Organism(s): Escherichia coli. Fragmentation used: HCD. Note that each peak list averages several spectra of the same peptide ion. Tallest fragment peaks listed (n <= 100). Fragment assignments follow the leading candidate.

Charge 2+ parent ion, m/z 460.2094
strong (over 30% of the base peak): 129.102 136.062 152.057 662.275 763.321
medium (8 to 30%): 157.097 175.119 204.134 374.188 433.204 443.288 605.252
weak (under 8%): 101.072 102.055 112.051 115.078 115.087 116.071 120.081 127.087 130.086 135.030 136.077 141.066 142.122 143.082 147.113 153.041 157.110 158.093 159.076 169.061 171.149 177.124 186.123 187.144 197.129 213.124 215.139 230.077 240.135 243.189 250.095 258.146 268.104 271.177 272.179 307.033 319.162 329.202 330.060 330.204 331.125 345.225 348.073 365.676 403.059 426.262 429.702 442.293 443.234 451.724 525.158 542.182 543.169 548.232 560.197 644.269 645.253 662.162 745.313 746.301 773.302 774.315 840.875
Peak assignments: a1 129.102, y1-NH3 130.086, int(TG-H2O) 141.066, y1 147.113, b1 157.097, int(TG) 159.076, y2-H2O 186.123, y2 204.134, int(DN) 230.077, b2-H2O 240.135, b2 258.146, y3 319.162, int(TGGD) 331.125, y4 433.204, y5 548.232, y6 605.252, y7-H2O 644.269, y7-NH3 645.253, y7 662.275, y8-H2O 745.313, y8-NH3 746.301, y8 763.321, b8 773.302, b8 13C 774.315
Sequences that fit: {"(carb)-ITGGDNDGK": "99%"}
Molecular formula: C35H58N12O17
Backbone bonds with an ion: 8 of 8
Source protein: Flagellin (fliC, P04949)
Position in protein: 236-244
Protein's organism: Escherichia coli